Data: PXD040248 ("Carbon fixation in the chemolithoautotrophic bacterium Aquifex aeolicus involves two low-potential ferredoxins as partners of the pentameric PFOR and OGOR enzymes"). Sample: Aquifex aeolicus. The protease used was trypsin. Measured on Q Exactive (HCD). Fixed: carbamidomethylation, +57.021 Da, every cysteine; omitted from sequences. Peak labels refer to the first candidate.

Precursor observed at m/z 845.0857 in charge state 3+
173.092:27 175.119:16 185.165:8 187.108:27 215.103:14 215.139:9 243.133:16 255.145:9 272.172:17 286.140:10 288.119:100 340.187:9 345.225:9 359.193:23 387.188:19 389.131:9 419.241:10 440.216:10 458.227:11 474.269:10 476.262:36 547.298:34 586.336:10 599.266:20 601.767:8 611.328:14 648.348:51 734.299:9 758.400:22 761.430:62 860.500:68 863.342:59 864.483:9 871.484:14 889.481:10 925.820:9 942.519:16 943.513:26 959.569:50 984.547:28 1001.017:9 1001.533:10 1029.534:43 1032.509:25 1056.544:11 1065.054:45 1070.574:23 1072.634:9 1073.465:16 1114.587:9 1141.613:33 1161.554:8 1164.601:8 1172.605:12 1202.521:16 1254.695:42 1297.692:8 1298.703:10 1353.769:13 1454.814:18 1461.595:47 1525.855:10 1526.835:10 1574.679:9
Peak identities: 175.119 y1, 272.172 y2, 419.241 y3, 476.262 y4, 547.298 y5, 648.348 y6, 761.430 y7, 860.500 y8, 959.569 y9, 734.299 b7, 863.342 b8, 1202.521 b11, 1461.595 b14, 1574.679 b15, 255.145 y2-NH3, 340.187 int EPL, 387.188 int LEGS, 389.131 int EGSD, 599.266 int PLEGSD
Peptide call: TPEGEGYEPLEGSDIVVITAGFPR
Estimated probability: 99%
Modified residues: none
Molecular formula: C113H173N27O39
Calculated monoisotopic mass: 2532.2384 Da
Mass error: -1.2 ppm
Intensity explained: 40%
Bond coverage: 13 of 23
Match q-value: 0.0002
Protein: Malate dehydrogenase 1 (mdh1, O67655)
Residues: 74-97
Observed mass: 2532.235 Da